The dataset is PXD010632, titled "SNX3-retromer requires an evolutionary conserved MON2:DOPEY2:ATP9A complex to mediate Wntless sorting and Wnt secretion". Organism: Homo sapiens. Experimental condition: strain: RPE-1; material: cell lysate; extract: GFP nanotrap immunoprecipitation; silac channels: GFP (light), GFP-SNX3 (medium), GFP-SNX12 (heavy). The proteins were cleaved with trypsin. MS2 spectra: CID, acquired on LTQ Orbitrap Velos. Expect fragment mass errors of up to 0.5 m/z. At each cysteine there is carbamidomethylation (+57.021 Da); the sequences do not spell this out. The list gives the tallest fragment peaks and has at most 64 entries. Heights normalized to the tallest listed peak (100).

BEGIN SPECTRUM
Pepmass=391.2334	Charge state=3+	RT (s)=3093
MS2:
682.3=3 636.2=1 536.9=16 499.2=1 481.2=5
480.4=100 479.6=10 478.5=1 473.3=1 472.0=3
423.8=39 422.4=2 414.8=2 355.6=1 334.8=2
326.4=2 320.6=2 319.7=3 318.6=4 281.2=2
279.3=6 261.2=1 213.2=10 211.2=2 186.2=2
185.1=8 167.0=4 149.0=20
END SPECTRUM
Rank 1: VLIPIHEANR[Label:13C(6)15N(4)]
Match confidence: very high, 99%
Alternatives: none
Elemental formula: C46[13C]6H88N12[15N]4O14
Theoretical neutral mass: 1170.6749 Da
Precursor mass error: +3.0 ppm
Share of listed intensity explained: 73%
Backbone bonds with an ion: 5 of 9
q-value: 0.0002
Source protein: Dedicator of cytokinesis protein 7 (DOCK7, Q96N67)
Protein positions: 1800-1809
What each peak is: 167.0 [y1-H2O] | 185.1 [y1] | 213.2 [b2] | 281.2 [y2-H2O] | 318.6 [y5++] | 414.8 [y7-H2O++] | 423.8 [y7++] | 480.4 [y8++] | 536.9 [y9++]